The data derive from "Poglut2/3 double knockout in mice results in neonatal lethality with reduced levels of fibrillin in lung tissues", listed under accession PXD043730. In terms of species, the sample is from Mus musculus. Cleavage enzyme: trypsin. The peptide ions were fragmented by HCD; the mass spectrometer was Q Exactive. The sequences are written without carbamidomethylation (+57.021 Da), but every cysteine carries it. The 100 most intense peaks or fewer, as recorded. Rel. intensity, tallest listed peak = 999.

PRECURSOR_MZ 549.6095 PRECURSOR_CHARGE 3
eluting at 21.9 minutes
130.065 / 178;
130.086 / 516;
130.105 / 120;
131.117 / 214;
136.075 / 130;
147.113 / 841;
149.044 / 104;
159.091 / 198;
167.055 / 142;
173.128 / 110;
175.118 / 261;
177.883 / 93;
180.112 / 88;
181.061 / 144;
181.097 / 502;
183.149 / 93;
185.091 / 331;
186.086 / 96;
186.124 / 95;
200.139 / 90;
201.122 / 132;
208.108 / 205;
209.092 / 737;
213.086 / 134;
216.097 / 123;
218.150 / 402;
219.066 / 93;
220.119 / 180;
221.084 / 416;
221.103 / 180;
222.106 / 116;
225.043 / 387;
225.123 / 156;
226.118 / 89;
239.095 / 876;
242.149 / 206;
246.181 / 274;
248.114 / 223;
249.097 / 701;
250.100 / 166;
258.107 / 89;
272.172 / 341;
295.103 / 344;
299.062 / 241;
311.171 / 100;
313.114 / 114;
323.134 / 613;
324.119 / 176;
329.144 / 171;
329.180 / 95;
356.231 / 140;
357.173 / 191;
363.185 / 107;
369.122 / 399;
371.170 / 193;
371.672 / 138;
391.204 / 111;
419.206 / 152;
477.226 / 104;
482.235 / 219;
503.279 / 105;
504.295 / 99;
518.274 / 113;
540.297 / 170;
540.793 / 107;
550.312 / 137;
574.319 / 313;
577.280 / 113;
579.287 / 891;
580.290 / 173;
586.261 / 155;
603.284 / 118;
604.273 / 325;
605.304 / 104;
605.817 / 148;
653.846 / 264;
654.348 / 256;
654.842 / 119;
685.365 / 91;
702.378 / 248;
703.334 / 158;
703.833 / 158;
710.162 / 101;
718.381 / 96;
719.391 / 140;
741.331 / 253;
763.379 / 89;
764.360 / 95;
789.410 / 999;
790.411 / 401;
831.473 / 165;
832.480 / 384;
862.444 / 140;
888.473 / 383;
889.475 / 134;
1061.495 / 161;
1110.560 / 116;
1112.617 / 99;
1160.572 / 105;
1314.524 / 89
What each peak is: y1+ +K = 147.113 | y2+ +V = 246.181 | y4+ +EQ = 503.279 | y5+ +A = 574.319 | y6+ +Q = 702.378 | y7+ +S = 789.410 | y8+ +V = 888.473 | y12++ = 653.846 | b2+ +QP = 226.118 | y1-NH3+ = 130.086 | y3-H2O+ = 356.231 | b2-H2O+ = 208.108 | b2-NH3+ = 209.092 | b3-H2O+ = 323.134 | b3-NH3+ = 324.119 | b6-H2O+ = 604.273 | b7-H2O+ = 741.331 | b7-H2O++ = 371.170 | int QAE = 329.144 | int EQV = 357.173 | int PPSH = 419.206 | int PPSHV = 518.274 | int PPSHVS = 605.304 | b7-H2O++ iso1 = 371.672 | y12++ iso1 = 654.348 | y7+ iso1 = 790.411 | y8+ iso1 = 889.475
Match: QPDPPSHVSQAEQVK (99%)
Matched intensity: 37%
Backbone bonds with an ion: 9 of 14
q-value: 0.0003
Protein match: Calpastatin (Cast, P51125)
Measured neutral mass: 1645.807 Da
Order taken from the database: Q1-P2, P4-H7, E12-Q13